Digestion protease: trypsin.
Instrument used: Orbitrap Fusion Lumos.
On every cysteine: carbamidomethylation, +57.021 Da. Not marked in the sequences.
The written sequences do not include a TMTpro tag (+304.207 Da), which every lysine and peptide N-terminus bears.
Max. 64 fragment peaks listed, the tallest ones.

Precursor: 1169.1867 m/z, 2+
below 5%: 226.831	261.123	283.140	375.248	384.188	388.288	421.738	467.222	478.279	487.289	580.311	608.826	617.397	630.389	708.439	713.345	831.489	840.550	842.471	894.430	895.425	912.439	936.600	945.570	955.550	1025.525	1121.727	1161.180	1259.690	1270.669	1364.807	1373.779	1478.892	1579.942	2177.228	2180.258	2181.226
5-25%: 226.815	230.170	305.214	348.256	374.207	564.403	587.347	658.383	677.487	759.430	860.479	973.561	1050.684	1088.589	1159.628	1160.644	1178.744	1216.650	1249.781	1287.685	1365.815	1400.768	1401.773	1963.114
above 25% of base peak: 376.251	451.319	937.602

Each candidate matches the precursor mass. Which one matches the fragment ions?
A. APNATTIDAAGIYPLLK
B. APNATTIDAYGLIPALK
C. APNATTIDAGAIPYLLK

C, that is, APNATTIDAGAIPYLLK. Count of matched b and y ions: 18 for A, 13 for B and 21 for C.

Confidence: firm
Fragment annotation: 261.123: int PY | 283.140: int PNA | 305.214: cleaved tag | 348.256: a(1) | 374.207: int IPY | 376.251: b(1) | 384.188: int PNAT | 451.319: y(1) | 487.289: int IPYL | 564.403: y(2) | 587.347: b(3) | 630.389: a(4) | 658.383: b(4) | 677.487: y(3) | 759.430: b(5) | 831.489: y(13)-H2O 2+ | 840.550: y(4) | 842.471: b(6)-H2O | 860.479: b(6) | 937.602: y(5) | 945.570: a(7) | 955.550: b(7)-H2O | 973.561: b(7) | 1050.684: y(6) | 1088.589: b(8) | 1121.727: y(7) | 1159.628: b(9) | 1178.744: y(8) | 1216.650: b(10) | 1249.781: y(9) | 1259.690: a(11) | 1270.669: b(11)-NH3 | 1287.685: b(11) | 1364.807: y(10) | 1365.815: y(10) iso1 | 1400.768: b(12) | 1401.773: b(12) iso1